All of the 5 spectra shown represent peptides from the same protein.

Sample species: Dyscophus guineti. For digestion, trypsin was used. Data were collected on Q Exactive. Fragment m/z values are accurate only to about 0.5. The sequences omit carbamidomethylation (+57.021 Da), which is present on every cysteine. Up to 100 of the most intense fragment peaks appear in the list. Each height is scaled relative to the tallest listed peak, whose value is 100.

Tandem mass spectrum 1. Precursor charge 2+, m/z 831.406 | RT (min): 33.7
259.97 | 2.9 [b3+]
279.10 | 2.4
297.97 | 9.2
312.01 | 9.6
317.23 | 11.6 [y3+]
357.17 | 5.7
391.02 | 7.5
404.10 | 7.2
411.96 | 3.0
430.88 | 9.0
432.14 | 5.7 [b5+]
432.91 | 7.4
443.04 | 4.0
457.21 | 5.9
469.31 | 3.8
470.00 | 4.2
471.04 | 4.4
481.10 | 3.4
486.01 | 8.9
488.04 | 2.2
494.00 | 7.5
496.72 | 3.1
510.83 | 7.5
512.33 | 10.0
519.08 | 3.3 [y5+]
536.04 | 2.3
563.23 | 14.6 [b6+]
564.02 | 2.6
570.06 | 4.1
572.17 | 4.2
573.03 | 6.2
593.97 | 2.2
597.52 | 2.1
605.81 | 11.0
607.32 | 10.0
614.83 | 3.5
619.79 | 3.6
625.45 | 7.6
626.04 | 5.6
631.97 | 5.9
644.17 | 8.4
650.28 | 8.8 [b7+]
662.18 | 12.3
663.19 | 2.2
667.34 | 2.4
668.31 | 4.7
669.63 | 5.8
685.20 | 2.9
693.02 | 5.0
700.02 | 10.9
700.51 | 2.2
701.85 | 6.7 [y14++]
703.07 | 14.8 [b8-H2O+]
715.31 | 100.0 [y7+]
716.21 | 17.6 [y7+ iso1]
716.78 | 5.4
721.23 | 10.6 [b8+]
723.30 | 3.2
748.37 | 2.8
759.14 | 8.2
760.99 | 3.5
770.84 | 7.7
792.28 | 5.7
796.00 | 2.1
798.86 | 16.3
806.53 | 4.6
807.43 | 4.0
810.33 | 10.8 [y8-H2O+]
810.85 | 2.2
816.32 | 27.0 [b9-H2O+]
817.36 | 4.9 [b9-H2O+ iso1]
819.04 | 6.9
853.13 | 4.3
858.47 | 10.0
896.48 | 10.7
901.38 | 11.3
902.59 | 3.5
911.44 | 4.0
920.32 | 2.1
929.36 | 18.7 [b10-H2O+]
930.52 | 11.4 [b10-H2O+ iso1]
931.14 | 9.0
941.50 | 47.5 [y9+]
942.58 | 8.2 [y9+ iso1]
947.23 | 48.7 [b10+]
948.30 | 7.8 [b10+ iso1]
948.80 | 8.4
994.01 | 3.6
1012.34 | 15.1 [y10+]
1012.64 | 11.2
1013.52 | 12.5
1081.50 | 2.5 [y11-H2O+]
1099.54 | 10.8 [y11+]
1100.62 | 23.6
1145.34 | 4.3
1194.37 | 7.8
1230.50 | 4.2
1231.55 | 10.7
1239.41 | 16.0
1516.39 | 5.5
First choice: GDSGDMSAILPVDSLGK
Est. probability: 0.99

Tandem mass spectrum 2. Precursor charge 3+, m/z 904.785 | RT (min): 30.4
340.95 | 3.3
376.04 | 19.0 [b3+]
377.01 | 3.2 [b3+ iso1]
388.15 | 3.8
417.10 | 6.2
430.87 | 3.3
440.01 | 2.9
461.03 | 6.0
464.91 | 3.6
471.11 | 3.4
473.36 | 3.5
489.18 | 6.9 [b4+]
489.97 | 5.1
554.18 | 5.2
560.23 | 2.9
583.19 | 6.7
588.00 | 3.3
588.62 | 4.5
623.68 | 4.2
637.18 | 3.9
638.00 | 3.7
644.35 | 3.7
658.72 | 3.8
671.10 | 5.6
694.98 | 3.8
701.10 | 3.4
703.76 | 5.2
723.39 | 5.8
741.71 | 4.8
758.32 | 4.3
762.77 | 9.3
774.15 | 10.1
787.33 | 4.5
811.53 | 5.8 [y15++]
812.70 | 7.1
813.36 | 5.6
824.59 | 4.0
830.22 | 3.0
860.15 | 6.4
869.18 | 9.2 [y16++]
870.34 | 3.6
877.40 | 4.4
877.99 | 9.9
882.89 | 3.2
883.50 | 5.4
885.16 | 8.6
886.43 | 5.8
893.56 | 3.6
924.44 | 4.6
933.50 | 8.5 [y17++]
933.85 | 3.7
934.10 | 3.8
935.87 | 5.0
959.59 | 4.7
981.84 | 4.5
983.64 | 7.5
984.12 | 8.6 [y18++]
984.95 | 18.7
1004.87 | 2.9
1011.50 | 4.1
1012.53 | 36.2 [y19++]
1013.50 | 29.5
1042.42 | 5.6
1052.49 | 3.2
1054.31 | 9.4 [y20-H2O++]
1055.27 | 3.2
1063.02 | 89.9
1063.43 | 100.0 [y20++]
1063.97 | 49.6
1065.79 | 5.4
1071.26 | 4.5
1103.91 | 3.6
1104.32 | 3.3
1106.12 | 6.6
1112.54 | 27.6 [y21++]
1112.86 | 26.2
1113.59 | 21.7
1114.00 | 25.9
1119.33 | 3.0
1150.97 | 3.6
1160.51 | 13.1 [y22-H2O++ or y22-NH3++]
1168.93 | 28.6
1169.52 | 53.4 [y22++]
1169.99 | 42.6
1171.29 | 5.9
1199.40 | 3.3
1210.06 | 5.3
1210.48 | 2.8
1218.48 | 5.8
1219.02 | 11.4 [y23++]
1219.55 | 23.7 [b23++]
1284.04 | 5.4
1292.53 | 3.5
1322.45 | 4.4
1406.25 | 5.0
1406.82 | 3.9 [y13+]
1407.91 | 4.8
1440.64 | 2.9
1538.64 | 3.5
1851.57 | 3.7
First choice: M[Oxidation]EVLVTGTEDNTPVSITSSQANFKK
Est. probability: 0.99

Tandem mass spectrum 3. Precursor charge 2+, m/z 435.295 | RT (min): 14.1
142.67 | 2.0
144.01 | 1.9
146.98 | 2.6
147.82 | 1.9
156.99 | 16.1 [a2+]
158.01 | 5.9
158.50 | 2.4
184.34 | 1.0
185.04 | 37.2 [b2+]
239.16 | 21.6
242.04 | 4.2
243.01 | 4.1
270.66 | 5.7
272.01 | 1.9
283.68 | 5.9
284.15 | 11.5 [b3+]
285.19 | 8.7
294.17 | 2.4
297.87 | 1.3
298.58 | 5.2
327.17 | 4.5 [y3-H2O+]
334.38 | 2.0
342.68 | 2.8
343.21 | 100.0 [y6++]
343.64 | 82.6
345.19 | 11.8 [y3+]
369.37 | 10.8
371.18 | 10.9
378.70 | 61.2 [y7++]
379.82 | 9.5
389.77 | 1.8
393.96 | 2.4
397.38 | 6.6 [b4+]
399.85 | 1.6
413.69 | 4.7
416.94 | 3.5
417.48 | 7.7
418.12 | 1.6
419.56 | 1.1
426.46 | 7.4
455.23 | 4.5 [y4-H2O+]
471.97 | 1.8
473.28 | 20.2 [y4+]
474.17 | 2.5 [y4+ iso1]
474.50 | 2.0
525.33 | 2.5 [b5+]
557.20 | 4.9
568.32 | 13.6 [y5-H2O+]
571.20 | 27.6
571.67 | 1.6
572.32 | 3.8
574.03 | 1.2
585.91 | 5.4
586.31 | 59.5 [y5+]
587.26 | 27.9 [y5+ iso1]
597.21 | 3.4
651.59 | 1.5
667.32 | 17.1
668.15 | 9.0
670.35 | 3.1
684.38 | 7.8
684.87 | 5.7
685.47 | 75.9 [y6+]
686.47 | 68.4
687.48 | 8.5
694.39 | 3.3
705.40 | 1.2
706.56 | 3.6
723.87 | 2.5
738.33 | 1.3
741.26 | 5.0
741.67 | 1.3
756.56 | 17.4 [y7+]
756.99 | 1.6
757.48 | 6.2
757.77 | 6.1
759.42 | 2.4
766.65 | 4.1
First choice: IAVLKPTK
Est. probability: 0.99

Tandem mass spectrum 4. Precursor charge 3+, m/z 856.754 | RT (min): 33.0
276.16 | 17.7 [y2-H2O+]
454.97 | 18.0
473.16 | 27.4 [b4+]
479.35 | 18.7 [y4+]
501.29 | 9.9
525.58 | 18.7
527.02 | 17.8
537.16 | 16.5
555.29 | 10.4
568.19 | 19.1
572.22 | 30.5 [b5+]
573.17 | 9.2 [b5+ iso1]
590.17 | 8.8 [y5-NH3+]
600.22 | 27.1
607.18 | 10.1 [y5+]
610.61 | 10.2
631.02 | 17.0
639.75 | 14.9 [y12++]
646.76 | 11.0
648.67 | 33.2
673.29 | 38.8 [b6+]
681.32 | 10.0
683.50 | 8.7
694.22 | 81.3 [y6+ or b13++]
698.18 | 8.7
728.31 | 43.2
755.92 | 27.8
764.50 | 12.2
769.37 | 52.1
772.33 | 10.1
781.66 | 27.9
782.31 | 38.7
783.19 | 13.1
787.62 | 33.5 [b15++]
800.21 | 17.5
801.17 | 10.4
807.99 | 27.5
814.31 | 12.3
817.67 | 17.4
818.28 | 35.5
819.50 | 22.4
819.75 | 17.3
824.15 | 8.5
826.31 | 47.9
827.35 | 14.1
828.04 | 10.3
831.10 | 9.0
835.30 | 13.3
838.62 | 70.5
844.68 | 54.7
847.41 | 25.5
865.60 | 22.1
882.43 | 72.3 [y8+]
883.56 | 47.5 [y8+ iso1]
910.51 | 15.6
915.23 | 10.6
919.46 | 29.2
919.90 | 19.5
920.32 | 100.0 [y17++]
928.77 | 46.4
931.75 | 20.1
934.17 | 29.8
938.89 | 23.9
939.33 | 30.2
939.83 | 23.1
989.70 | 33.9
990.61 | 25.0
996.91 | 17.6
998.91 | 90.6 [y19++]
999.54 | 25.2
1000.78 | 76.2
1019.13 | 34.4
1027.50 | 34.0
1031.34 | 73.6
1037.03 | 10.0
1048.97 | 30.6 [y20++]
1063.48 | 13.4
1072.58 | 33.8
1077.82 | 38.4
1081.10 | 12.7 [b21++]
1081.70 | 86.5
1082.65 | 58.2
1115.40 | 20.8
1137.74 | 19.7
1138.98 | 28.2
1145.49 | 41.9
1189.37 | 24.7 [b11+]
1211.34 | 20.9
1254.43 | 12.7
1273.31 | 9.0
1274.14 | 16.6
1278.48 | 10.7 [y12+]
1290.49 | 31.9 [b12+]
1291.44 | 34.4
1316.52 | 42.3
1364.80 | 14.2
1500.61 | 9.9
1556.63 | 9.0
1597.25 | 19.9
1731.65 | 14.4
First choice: MEVLVTGTEDNTPVSITSSQANFK
Est. probability: 0.99

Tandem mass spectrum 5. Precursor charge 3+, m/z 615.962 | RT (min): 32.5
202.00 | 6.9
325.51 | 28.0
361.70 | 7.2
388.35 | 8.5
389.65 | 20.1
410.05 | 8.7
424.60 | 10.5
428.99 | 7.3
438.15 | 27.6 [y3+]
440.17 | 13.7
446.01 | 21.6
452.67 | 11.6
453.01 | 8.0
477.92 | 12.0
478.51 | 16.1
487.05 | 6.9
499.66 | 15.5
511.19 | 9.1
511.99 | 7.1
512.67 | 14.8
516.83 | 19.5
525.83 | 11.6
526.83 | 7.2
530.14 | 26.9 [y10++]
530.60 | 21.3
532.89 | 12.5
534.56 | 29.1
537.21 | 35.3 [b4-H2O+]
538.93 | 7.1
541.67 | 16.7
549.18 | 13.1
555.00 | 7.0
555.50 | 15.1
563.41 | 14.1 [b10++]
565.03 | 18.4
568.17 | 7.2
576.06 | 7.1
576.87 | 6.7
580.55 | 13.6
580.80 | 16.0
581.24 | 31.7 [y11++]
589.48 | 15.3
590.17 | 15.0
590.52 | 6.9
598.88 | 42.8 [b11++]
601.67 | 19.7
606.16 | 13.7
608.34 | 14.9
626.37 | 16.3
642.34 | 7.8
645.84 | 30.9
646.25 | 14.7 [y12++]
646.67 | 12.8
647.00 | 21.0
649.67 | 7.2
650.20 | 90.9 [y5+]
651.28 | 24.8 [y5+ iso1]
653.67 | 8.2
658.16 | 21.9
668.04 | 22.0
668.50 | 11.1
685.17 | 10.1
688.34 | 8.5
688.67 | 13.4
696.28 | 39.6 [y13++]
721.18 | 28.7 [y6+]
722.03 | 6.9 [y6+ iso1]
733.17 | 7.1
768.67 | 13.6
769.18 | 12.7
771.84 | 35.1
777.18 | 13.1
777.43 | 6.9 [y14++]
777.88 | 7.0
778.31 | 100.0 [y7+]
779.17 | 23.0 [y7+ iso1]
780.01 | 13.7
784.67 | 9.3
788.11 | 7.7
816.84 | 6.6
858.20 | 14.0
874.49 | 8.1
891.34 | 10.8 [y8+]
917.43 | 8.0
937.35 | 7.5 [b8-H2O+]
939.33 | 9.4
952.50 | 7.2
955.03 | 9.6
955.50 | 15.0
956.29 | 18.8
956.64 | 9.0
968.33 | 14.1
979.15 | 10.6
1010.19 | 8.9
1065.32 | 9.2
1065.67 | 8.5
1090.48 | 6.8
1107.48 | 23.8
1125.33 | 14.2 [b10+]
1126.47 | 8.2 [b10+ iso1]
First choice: EYYVMTPALGAPDQYK
Est. probability: 0.99

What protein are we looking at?
PRIT domain-containing protein (A0AAU7BBB6).